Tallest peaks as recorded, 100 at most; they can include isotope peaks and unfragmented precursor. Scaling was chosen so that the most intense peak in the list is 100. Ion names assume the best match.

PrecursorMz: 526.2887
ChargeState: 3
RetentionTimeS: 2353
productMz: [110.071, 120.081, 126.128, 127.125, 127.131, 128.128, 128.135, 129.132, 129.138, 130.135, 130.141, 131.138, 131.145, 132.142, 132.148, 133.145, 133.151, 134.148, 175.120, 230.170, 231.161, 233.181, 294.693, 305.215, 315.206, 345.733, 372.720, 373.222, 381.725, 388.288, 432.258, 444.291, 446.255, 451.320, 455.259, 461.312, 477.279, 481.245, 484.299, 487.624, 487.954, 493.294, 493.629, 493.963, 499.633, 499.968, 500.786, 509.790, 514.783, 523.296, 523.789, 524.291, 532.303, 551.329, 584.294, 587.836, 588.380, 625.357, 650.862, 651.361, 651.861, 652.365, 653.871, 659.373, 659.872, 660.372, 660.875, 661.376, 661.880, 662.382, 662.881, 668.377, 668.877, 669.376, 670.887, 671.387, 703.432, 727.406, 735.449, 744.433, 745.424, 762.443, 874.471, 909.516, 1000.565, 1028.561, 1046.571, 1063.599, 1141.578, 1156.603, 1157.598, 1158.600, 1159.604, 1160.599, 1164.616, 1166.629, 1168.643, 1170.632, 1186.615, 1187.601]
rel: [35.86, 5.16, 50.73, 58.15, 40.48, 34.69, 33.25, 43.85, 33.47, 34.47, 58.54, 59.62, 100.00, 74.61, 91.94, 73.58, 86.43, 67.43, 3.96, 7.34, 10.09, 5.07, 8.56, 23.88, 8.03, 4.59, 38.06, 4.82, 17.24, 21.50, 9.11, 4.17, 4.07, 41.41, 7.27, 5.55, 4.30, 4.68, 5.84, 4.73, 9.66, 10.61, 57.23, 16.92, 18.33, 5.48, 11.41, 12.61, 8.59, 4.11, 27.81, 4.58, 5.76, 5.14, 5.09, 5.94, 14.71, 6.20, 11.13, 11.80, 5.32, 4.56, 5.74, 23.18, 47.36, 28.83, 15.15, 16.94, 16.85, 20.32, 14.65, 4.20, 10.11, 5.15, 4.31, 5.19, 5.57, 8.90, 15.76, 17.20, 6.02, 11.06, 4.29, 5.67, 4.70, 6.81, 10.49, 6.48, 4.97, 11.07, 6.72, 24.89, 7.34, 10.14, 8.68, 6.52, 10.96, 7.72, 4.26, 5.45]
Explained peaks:
451.320: y1 +K[TMTpro]
588.380: y2 +H
294.693: y2²⁺
735.449: y3 +F
461.312: b1 +[TMTpro]-R
231.161: b1²⁺
509.790: y6-H3PO4²⁺
315.206: b3-H3PO4²⁺
744.433: b4-H3PO4
372.720: b4-H3PO4²⁺
446.255: b5-H3PO4²⁺
1028.561: b6-H3PO4
514.783: b6-H3PO4²⁺
493.629: precursor-H3PO4³⁺
110.071: immonium H
120.081: immonium F
305.215: intact tag
126.128: reporter
127.125: reporter
127.131: reporter
128.128: reporter
128.135: reporter
129.132: reporter
129.138: reporter
130.135: reporter
130.141: reporter
131.138: reporter
131.145: reporter
132.142: reporter
132.148: reporter
133.145: reporter
133.151: reporter
134.148: reporter
373.222: b4-H3PO4²⁺+i
493.963: precursor-H3PO4³⁺+i
Sequence: [TMTpro]-RVS[Phospho]DFHK[TMTpro] (high, 99%)
Formula: C55[13C]14H112N15[15N]4O20P
Monoisotopic mass: 1575.8420 Da
Mass error: +1.5 ppm
Matched intensity: 67%
Bonds covered: 4 of 6
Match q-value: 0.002
Neutral mass: 1575.844 Da
Peptide ends: one end was not made by the enzyme
Residues the ladder does not order: V2-D4

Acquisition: The sample is from Homo sapiens. Recorded for this sample: strain: HEC-50B; material: cells; time: 12 days culture; extract: phosphopeptides (Fe-NTA enrichment); mixed conditions: wild type and MAPK14 knockout, 2D monolayer and 3D spheroid; fraction: 3. Enzyme used for proteolysis: trypsin. The instrument was Orbitrap Exploris 480, and the fragmentation method was HCD.